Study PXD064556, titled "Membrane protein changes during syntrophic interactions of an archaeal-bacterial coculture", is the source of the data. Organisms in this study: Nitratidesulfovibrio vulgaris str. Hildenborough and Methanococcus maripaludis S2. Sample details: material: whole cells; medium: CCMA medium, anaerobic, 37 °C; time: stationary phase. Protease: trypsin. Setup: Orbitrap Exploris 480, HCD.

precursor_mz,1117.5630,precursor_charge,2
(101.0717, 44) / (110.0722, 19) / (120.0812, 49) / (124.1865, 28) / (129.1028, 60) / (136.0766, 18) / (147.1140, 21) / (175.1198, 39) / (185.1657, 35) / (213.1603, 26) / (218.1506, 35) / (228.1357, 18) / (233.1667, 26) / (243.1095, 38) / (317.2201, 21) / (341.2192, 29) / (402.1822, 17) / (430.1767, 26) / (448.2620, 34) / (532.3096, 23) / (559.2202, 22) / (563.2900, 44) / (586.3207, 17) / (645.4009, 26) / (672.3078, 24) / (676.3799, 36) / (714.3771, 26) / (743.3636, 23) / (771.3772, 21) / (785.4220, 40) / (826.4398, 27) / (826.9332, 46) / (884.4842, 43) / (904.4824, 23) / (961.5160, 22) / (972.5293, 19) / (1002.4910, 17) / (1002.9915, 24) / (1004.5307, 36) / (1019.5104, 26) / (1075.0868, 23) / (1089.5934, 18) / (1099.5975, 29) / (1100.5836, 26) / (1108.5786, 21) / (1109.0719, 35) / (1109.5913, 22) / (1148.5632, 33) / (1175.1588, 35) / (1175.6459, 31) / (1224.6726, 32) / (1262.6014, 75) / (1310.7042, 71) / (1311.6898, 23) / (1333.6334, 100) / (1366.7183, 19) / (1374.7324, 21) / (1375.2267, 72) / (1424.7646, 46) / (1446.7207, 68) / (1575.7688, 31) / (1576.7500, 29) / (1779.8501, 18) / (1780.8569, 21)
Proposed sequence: LVQNGFELANEDDILDMVAK (99%)
Formula: C97H156N24O34S; Monoisotopic mass: 2233.0936 Da; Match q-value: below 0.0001; From protein: Conserved hypothetical archaeal protein (MMP1521, Q6LX32); Protein positions: 59-78; Organism: Methanococcus maripaludis
Ions assigned:
y1 +K: 147.11
y2 +A: 218.15
y3 +V: 317.22
y4 +M: 448.26
y5 +D: 563.29
y6 +L: 676.38
y8 +DI: 904.48
y9 +D: 1019.51
y10 +E: 1148.56
y11 +N: 1262.60
y12 +A: 1333.63
y13 +L: 1446.72
y14 +E: 1575.77
y16 +GF: 1779.85
b2 +LV: 213.16
b3 +Q: 341.22
b9: 972.53
y1-18: 129.10
y9-17: 1002.49
b7-17: 771.38
a2: 185.17
imm(Q): 101.07
imm(F): 120.08
y16 M+1: 1780.86